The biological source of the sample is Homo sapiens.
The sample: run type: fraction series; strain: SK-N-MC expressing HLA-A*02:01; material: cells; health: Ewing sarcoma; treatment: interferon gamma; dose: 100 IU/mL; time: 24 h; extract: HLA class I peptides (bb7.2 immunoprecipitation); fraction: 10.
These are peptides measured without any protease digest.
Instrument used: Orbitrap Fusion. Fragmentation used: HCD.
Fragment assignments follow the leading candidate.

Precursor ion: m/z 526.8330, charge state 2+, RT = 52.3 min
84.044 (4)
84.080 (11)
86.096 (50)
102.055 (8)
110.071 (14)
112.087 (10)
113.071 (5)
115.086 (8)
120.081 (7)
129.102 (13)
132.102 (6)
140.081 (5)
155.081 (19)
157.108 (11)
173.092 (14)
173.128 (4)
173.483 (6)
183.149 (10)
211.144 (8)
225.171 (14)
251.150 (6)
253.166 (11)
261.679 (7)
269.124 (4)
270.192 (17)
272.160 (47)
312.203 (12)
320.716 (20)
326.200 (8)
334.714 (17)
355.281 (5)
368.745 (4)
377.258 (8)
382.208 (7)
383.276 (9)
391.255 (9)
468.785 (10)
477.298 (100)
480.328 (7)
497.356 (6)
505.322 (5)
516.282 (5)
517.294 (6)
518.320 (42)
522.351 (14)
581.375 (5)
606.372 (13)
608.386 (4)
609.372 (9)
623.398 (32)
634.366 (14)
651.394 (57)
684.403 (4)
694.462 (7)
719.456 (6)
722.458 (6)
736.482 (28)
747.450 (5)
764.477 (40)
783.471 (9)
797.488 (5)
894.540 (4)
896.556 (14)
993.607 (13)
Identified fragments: {"272.160": "y3", "783.471": "y7", "896.556": "y8", "270.192": "b2", "383.276": "b3", "334.714": "b5(2+)", "391.255": "b6(2+)", "253.166": "b2-NH3", "522.351": "b4-NH3", "261.679": "b4-NH3(2+)", "651.394": "b5-NH3", "326.200": "b5-NH3(2+)", "764.477": "b6-NH3", "355.281": "a3", "518.320": "prec-NH3(2+)", "155.081": "int(PG)", "183.149": "int(LP-CO)", "211.144": "int(LP)", "84.044": "imm. E-H2O", "86.096": "imm. L/I", "102.055": "imm. E", "112.087": "imm. R-NH3"}
Proposed sequence: RIIRELPGV
Reliability: 0.99
Modified residues: none; Monoisotopic mass: 1051.6502 Da; Error: +1.2 ppm; Cleavages seen: 5 of 8; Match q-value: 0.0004; Observed mass: 1051.651 Da